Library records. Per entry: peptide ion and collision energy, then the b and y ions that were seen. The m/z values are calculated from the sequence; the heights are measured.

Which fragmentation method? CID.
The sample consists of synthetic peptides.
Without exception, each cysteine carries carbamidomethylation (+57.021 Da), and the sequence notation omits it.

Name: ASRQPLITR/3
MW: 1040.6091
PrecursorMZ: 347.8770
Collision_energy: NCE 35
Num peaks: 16
175.12 1 y1+
195.13 3 y3++
222.12 2 b4++
270.65 12 b5++
276.17 16 y2+
300.20 16 y5++
327.19 100 b6++
383.73 15 b7++
389.25 95 y3+
434.26 2 b8++
442.28 6 y7++
443.24 12 b4+
485.79 8 y8++
502.33 3 y4+
599.39 1 y5+
653.37 3 b6+

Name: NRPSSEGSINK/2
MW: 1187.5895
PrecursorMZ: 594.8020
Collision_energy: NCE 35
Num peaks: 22
261.16 13 y2+
271.15 8 b2+
324.17 1 y6++
374.24 2 y3+
408.19 2 b8++
455.24 4 b4+
459.73 2 y9++
461.27 2 y4+
464.73 2 b9++
518.29 13 y5+
521.75 3 b10++
537.78 100 y10++
542.27 8 b5+
647.34 9 y6+
671.31 16 b6+
728.33 6 b7+
734.37 2 y7+
815.36 15 b8+
918.45 23 y9+
928.45 43 b9+
1042.49 21 b10+
1074.55 1 y10+

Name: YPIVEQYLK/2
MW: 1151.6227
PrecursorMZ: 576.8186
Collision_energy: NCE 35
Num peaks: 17
260.20 2 y2+
261.12 12 b2+
276.16 1 y4++
374.21 8 b3+
423.26 4 y3+
446.76 5 y7++
473.28 7 b4+
495.29 100 y8++
551.32 7 y4+
602.32 3 b5+
680.36 30 y5+
730.38 3 b6+
779.43 54 y6+
892.51 48 y7+
893.44 22 b7+
989.57 12 y8+
1006.52 5 b8+

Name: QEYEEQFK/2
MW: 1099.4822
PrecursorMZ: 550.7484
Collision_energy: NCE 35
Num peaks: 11
258.11 12 b2+
276.14 29 y4++
294.18 36 y2+
421.17 5 b3+
422.24 6 y3+
486.72 4 y7++
679.26 32 b5+
680.33 3 y5+
807.32 100 b6+
954.38 5 b7+
972.43 1 y7+

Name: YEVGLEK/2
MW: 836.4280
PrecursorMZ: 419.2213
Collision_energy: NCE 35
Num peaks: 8
147.11 2 y1+
276.16 2 y2+
293.11 57 b2+
392.18 7 b3+
446.26 19 y4+
545.33 100 y5+
674.37 11 y6+
691.33 6 b6+

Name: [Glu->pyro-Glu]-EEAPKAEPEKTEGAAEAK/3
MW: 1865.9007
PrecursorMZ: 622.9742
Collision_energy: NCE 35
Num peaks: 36
218.15 38 y2+
241.08 3 b2+
312.12 3 b3+
338.17 2 y7++
347.19 3 y3+
388.69 5 y8++
409.17 5 b4+
418.23 6 y4+
452.74 23 y9++
489.27 6 y5+
537.27 12 b5+
546.29 66 y6+
565.79 100 y11++
596.80 15 b11++
608.30 13 b6+
630.31 3 y12++
661.32 18 b12++
665.83 33 y13++
675.33 44 y7+
689.83 2 b13++
725.35 2 b14++
729.88 5 y14++
737.35 93 b7+
760.86 3 b15++
776.38 99 y8+
778.40 37 y15++
813.92 3 y16++
825.39 56 b16++
834.40 4 b8+
860.90 11 b17++
904.47 12 y9+
963.44 46 b9+
1033.52 2 y10+
1091.54 27 b10+
1130.57 2 y11+
1321.63 1 b12+

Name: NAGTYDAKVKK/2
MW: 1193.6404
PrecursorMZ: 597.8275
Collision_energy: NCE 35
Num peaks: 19
186.09 6 b2+
275.21 12 y2+
344.16 15 b4+
374.28 6 y3+
411.19 3 b8++
502.37 9 y4+
505.29 100 y9++
524.77 15 b10++
540.81 56 y10++
573.41 65 y5+
622.25 18 b6+
688.44 32 y6+
693.28 6 b7+
821.38 15 b8+
851.50 59 y7+
920.45 47 b9+
952.55 29 y8+
1009.57 44 y9+
1048.54 53 b10+

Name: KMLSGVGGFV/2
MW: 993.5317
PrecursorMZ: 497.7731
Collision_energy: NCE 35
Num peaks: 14
265.15 18 y2+
322.18 4 y3+
365.70 2 b8++
379.20 39 y4+
439.23 55 b9++
460.26 41 b4+
478.27 29 y5+
517.28 13 b5+
535.29 37 y6+
616.35 100 b6+
622.32 1 y7+
673.37 13 b7+
730.39 21 b8+
877.46 31 b9+

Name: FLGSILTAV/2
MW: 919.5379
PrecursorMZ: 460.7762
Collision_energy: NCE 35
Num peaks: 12
189.12 10 y2+
261.16 4 b2+
290.17 38 y3+
318.18 3 b3+
403.26 100 y4+
405.21 9 b4+
516.34 5 y5+
518.30 31 b5+
631.38 53 b6+
660.39 3 y7+
732.43 17 b7+
803.47 42 b8+

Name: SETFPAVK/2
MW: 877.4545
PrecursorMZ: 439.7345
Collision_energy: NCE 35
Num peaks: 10
147.11 3 y1+
217.08 58 b2+
318.13 9 b3+
331.70 2 y6++
414.27 15 y4+
465.20 2 b4+
561.34 21 y5+
562.25 5 b5+
662.39 100 y6+
732.36 4 b7+

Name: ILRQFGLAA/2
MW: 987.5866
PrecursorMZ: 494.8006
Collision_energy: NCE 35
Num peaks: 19
161.09 17 y2+
227.18 3 b2+
274.18 2 y3+
331.20 5 y4+
358.22 3 b6++
381.72 4 y7++
383.28 8 b3+
414.76 29 b7++
438.26 2 y8++
450.28 100 b8++
478.27 7 y5+
511.34 6 b4+
606.32 2 y6+
658.40 14 b5+
715.42 12 b6+
762.43 15 y7+
828.51 79 b7+
875.51 1 y8+
899.55 3 b8+

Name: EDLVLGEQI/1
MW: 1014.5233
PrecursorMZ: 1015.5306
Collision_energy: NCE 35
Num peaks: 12
358.16 6 b3+
389.20 2 y3+
446.22 6 y4+
457.23 9 b4+
559.31 64 y5+
570.31 27 b5+
627.33 14 b6+
658.38 15 y6+
756.38 75 b7+
771.46 13 y7+
884.44 100 b8+
886.49 1 y8+

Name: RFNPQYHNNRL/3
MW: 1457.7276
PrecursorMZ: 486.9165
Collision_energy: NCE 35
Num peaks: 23
258.14 15 b4++
258.65 27 y4++
288.20 2 y2+
304.18 7 b2+
322.17 12 b5++
327.18 63 y5++
402.25 29 y3+
403.70 15 b6++
408.71 37 y6++
418.22 78 b3+
472.23 41 b7++
472.74 17 y7++
515.27 2 b4+
516.29 100 y4+
521.26 29 y8++
529.25 17 b8++
586.27 5 b9++
643.33 76 b5+
651.82 10 y10++
653.35 85 y5+
664.32 17 b10++
806.39 39 b6+
816.41 41 y6+